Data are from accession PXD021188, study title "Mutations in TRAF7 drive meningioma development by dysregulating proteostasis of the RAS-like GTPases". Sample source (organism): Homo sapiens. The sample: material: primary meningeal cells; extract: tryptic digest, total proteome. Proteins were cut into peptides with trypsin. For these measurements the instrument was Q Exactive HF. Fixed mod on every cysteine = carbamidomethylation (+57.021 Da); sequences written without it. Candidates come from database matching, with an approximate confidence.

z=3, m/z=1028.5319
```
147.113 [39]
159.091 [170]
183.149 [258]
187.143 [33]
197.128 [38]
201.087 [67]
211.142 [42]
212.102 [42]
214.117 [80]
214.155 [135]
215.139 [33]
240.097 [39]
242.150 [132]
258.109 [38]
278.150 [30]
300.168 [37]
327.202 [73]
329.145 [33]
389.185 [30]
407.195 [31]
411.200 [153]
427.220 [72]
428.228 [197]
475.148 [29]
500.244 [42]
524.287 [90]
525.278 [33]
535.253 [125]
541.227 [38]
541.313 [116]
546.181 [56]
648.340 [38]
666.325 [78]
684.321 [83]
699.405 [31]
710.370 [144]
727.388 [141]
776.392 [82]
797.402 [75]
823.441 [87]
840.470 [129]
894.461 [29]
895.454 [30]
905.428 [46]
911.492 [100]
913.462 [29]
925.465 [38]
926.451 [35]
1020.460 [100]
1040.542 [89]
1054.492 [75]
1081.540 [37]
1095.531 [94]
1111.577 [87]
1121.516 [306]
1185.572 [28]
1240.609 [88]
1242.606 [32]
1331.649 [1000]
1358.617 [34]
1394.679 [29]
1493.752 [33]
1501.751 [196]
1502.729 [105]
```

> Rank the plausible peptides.
QLWLWLAEAEQTLGLPITDEQIQEMK
Reliability: 0.99

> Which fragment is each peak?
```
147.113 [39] y1
159.091 [170] immonium W
183.149 [258] internal LP-CO
187.143 [33] internal TL-CO
197.128 [38] internal TL-H2O
201.087 [67] internal AE
211.142 [42] internal LP
212.102 [42] unassigned
214.117 [80] unassigned
214.155 [135] a2
215.139 [33] internal TL
240.097 [39] internal EQ-H2O
242.150 [132] b2
258.109 [38] internal EQ
278.150 [30] y2
300.168 [37] internal LW
327.202 [73] unassigned
329.145 [33] internal AEQ
389.185 [30] y3-H2O
407.195 [31] y3
411.200 [153] b3-NH3
427.220 [72] internal PITD
428.228 [197] b3
475.148 [29] unassigned
500.244 [42] unassigned
524.287 [90] b4-NH3
525.278 [33] unassigned
535.253 [125] y4
541.227 [38] unassigned
541.313 [116] b4
546.181 [56] unassigned
648.340 [38] y5
666.325 [78] y11(2+)
684.321 [83] internal PITDEQ
699.405 [31] unassigned
710.370 [144] b5-NH3
727.388 [141] b5
776.392 [82] y6
797.402 [75] unassigned
823.441 [87] b6-NH3
840.470 [129] b6
894.461 [29] unassigned
895.454 [30] unassigned
905.428 [46] y7
911.492 [100] unassigned
913.462 [29] y16-H2O(2+)
925.465 [38] unassigned
926.451 [35] unassigned
1020.460 [100] y8
1040.542 [89] b8
1054.492 [75] unassigned
1081.540 [37] unassigned
1095.531 [94] unassigned
1111.577 [87] b9
1121.516 [306] y9
1185.572 [28] unassigned
1240.609 [88] unassigned
1242.606 [32] unassigned
1331.649 [1000] y11
1358.617 [34] unassigned
1394.679 [29] unassigned
1493.752 [33] unassigned
1501.751 [196] y13
1502.729 [105] unassigned
```

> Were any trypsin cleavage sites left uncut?
There are none.